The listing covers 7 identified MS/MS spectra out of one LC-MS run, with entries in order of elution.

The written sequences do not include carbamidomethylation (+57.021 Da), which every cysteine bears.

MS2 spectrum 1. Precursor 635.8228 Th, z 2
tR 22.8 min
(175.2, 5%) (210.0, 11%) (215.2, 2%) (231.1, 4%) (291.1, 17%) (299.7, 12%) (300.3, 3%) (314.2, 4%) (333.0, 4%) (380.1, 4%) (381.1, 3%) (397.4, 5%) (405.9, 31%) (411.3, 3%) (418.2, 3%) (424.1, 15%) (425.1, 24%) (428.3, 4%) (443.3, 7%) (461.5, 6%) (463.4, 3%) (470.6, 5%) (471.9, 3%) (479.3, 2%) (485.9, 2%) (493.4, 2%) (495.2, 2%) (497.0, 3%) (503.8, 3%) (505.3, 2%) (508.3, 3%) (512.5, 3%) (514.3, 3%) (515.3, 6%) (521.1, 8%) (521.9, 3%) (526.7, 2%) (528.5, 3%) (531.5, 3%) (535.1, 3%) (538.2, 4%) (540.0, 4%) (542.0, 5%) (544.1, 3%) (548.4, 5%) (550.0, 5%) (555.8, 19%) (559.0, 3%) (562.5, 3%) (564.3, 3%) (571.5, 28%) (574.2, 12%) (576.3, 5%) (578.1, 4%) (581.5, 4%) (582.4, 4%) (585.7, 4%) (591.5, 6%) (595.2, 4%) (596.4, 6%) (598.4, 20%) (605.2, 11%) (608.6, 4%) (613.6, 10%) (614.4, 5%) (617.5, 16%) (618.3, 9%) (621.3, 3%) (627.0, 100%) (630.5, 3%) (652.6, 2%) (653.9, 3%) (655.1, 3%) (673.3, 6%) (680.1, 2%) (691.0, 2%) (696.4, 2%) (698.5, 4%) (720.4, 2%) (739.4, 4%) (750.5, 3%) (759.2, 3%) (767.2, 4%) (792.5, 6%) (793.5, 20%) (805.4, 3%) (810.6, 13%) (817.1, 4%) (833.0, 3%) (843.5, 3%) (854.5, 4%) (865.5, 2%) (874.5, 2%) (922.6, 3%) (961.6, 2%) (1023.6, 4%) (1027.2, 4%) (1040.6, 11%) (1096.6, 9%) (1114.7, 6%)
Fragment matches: y1 = 175.2 | y3 = 428.3 | y5 = 598.4 | y5(2+) = 299.7 | y7 = 810.6 | y7(2+) = 405.9 | y9 = 1040.6 | y10(2+) = 571.5 | b2 = 231.1 | b6 = 673.3 | b8 = 843.5 | b10 = 1096.6 | y3-17 = 411.3 | y7-17 = 793.5 | y9-17 = 1023.6 | b4-18 = 443.3 | parent-18(2+) = 627.0
Assignment: ETTEPDGLPRR
P(correct): 0.99
Formula: C52H87N17O20; Matched intensity: 41%; Stretches of unproven order: T3-E4, P5-D6, G7-L8, P9-R10

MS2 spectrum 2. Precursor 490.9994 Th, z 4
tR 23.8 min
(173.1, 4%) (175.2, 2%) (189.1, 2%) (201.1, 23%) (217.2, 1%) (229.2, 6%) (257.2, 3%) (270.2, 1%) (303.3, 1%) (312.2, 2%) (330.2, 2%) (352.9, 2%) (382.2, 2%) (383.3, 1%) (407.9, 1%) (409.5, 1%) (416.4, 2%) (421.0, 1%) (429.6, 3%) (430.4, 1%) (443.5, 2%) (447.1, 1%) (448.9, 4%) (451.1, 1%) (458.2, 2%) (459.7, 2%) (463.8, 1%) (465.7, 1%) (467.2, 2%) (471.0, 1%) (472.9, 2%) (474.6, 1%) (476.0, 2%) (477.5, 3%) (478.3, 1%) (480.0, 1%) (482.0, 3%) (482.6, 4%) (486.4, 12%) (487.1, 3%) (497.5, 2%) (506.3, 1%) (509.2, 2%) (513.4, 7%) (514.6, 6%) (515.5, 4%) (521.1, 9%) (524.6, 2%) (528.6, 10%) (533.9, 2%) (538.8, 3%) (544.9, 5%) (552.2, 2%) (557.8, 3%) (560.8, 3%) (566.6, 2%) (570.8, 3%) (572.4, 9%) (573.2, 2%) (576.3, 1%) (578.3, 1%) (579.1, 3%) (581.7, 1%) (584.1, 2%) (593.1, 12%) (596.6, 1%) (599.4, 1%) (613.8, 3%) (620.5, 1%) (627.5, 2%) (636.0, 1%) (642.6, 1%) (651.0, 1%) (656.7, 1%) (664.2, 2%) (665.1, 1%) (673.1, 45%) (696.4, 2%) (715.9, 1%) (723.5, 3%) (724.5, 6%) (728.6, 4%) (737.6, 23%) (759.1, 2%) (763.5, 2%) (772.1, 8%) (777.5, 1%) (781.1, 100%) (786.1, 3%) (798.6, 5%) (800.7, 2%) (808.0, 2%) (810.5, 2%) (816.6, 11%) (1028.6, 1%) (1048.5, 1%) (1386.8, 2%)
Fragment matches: y4 = 513.4 | y4(2+) = 257.2 | y7 = 798.6 | y9(2+) = 528.6 | y10(2+) = 593.1 | y11(2+) = 673.1 | y12(2+) = 737.6 | y13(2+) = 781.1 | y13(3+) = 521.1 | y14(2+) = 816.6 | y14(3+) = 544.9 | b2 = 229.2 | y15-18(3+) = 572.4 | a2 or b4(2+) = 201.1
Assignment: DLTASECETRPSTPIKR
P(correct): 0.99
Formula: C80H137N25O30S; Matched intensity: 60%; Stretches of unproven order: D1-L2, T9-R10, P11-T13, P14-R17

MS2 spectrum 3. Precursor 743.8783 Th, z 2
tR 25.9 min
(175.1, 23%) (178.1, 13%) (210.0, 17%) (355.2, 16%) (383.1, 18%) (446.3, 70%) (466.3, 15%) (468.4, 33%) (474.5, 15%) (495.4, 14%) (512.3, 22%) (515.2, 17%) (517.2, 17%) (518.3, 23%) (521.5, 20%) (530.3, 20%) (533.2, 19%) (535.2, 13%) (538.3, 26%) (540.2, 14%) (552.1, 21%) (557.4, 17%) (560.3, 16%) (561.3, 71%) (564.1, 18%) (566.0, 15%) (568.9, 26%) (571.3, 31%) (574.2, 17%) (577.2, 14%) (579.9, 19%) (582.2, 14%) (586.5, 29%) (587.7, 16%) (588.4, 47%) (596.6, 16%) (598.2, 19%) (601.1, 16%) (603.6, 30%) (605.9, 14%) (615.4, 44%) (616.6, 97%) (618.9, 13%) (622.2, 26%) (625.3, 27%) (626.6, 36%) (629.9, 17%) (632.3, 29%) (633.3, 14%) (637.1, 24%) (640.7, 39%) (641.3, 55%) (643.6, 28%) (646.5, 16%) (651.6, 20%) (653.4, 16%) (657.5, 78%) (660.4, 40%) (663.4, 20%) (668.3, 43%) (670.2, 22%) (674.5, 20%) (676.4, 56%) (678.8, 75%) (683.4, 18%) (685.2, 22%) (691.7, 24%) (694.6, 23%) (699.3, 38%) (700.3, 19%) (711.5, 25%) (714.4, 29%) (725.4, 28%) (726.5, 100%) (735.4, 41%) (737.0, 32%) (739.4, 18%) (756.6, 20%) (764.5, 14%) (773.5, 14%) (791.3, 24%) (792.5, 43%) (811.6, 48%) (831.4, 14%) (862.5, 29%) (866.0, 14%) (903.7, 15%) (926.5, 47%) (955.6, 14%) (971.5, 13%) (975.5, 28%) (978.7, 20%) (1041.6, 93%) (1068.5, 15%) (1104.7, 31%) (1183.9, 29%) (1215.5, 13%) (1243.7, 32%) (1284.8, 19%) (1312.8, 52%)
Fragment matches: y1 = 175.1 | y4 = 446.3 | y5 = 561.3 | y6 = 676.4 | y7 = 791.3 | y8 = 862.5 | y9 = 975.5 | y10 = 1104.7 | b4 = 512.3 | b7 = 811.6 | b8 = 926.5 | b9 = 1041.6 | b12 = 1312.8 | b4-17 = 495.4
Assignment: LIRELADDDAAER
P(correct): 0.99
Formula: C61H103N19O24; Matched intensity: 22%; Stretches of unproven order: L1-R3, A10-E12

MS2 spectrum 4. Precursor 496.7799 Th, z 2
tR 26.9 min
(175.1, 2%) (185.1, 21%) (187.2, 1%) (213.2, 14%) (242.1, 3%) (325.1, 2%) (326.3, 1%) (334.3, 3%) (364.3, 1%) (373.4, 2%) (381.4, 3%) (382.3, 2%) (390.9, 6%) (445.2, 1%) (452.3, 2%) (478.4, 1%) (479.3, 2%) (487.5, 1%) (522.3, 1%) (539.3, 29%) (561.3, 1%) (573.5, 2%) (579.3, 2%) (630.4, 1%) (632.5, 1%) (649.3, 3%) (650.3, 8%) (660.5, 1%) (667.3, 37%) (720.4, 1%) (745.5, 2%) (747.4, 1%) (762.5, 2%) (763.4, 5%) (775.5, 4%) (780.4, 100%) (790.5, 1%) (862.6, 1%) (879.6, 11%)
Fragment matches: y3 = 452.3 | y4 = 539.3 | y5 = 667.3 | y5(2+) = 334.3 | y6 = 780.4 | y6(2+) = 390.9 | y7 = 879.6 | b2 = 213.2 | y5-18 = 649.3 | y5-17 = 650.3 | y6-17 = 763.4 | a2 = 185.1
Assignment: LVLQSNYR
P(correct): 0.99
Formula: C44H73N13O13; Matched intensity: 84%; Stretches of unproven order: N6-R8

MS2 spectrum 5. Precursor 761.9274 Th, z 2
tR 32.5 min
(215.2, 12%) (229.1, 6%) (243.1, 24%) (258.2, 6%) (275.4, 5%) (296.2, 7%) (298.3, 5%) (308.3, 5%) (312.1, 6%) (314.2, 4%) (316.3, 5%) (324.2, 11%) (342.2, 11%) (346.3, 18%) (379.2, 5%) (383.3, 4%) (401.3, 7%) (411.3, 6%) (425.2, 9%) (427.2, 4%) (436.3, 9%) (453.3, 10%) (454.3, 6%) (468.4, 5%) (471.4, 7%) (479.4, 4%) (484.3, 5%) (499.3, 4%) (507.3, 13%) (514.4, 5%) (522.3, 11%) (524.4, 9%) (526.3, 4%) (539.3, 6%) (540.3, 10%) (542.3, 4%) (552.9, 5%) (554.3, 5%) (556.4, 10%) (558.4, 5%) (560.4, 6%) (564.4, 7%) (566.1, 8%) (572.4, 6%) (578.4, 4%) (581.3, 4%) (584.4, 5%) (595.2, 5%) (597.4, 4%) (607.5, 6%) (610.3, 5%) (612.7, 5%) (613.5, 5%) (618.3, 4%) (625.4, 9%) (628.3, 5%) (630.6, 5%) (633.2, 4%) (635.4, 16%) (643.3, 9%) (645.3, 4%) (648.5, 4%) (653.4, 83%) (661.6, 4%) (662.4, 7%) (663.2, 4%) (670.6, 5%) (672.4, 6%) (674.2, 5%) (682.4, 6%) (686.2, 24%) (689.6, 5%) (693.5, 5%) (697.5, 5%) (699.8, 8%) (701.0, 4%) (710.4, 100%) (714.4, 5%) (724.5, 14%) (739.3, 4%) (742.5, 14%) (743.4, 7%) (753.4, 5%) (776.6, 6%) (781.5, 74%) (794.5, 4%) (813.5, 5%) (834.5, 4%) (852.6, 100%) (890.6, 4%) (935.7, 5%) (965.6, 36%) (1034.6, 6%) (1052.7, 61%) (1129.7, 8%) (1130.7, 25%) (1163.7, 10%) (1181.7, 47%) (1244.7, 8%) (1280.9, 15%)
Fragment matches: y3 = 346.3 | y5 = 556.4 | y6 = 653.4 | y7 = 710.4 | y8 = 781.5 | y9 = 852.6 | y10 = 965.6 | y11 = 1052.7 | y12 = 1181.7 | y13 = 1280.9 | b2 = 243.1 | b3 = 342.2 | b4 = 471.4 | b5 = 558.4 | b7 = 742.5 | b8 = 813.5 | y2-17 = 258.2 | y6-18 = 635.4 | y7-17 = 693.5 | y9-18 = 834.5 | y11-18 = 1034.6 | y12-18 = 1163.7 | b3-18 = 324.2 | b4-18 = 453.3 | b5-18 = 540.3 | b7-18 = 724.5 | a2 = 215.2 | a3 = 314.2 | a6 = 643.3 | a7 = 714.4 | b7+i = 743.4
Assignment: ELVESLAAGPPIAQK
P(correct): 0.99
Formula: C68H115N17O22; Matched intensity: 64%; Stretches of unproven order: E1-L2, P11-I12, A13-K15

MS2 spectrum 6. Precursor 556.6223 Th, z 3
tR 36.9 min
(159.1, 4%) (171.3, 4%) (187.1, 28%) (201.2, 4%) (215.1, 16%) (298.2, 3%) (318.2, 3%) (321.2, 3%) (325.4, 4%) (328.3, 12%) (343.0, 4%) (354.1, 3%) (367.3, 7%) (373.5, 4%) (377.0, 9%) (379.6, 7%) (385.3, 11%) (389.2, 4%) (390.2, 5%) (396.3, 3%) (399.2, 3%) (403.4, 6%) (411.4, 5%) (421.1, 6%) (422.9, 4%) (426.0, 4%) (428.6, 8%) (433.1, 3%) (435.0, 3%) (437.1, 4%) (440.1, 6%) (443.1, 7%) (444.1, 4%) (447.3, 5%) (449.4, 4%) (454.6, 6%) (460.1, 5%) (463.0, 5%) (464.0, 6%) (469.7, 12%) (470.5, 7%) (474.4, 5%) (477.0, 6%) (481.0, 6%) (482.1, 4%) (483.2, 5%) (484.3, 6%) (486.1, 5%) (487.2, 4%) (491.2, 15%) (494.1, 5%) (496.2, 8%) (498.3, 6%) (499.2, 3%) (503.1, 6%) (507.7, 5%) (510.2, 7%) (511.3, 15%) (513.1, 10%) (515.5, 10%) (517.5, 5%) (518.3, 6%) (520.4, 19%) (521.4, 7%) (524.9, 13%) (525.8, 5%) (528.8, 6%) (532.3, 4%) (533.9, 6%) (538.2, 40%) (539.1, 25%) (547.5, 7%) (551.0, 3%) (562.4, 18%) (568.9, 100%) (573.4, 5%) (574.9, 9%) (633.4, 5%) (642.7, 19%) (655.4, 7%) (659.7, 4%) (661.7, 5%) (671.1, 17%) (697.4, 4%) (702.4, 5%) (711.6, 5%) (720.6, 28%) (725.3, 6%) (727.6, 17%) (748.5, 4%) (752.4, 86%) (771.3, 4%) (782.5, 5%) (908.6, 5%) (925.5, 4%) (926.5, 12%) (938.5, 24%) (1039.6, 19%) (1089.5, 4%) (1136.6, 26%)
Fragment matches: y3 = 389.2 | y4 = 518.3 | y5 = 655.4 | y6 = 752.4 | y6(2+) = 377.0 | y7 = 938.5 | y7(2+) = 469.7 | y8 = 1039.6 | y8(2+) = 520.4 | y9 = 1136.6 | y9(2+) = 568.9 | y10(2+) = 642.7 | y11(2+) = 671.1 | y12(2+) = 727.6 | b2 = 215.1 | b3 = 328.3 | b4 = 385.3 | b5 = 532.3 | y8-18(2+) = 511.3 | b4-18 = 367.3 | a2 = 187.1 | Imm-W = 159.1
Assignment: DVLGFPTWPHETLR
P(correct): 0.99
Formula: C78H114N20O21; Matched intensity: 47%; Stretches of unproven order: D1-V2, T12-R14

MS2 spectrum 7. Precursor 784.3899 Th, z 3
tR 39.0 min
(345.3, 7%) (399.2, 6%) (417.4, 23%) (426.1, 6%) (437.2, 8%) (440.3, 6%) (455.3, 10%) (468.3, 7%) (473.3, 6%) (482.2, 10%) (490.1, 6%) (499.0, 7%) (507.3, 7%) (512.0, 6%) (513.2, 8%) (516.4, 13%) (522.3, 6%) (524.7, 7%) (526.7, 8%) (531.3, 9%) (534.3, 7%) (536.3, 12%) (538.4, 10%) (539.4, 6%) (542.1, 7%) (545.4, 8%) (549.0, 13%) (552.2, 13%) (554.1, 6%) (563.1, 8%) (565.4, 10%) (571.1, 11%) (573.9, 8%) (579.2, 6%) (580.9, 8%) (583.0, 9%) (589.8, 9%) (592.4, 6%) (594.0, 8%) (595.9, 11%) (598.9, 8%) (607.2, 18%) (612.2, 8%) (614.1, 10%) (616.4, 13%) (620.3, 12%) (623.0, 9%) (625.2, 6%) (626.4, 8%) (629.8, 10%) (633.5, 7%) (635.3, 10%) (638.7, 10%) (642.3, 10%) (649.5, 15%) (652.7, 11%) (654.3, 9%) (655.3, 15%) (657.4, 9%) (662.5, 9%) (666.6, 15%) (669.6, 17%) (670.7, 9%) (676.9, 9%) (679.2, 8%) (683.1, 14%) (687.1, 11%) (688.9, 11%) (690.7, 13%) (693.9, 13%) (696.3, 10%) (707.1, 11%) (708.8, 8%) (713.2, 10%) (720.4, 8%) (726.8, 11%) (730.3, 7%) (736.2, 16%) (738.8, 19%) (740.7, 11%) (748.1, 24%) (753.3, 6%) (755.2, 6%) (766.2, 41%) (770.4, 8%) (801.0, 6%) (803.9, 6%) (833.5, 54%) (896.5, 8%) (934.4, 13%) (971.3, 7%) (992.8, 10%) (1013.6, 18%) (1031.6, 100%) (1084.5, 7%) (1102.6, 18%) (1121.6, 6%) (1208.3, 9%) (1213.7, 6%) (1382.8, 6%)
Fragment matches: y3 = 345.3 | y5 = 607.2 | y7 = 833.5 | y7(2+) = 417.4 | y8 = 934.4 | y9 = 1031.6 | y9(2+) = 516.4 | y18(2+) = 992.8 | b4 = 455.3 | b10 = 1121.6 | b4-18 = 437.2 | b5-18 = 536.3 | y10(2+) or b10-18(2+) = 552.2 | y10 or y20(2+) = 1102.6
Assignment: FGYSVLDPIEQAPTPEFDAVR
P(correct): 0.99
Formula: C108H159N25O34; Matched intensity: 27%; Stretches of unproven order: F1-Y3, V5-E10, Q11-A12, P15-E16, F17-D18, A19-R21

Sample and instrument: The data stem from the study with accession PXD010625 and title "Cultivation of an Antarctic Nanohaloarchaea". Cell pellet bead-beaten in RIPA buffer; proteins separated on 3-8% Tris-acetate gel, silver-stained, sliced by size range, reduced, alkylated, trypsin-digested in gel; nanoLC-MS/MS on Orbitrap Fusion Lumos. Digested with trypsin. Instrument = Orbitrap Fusion Lumos. Fragment tolerance: 0.5 m/z.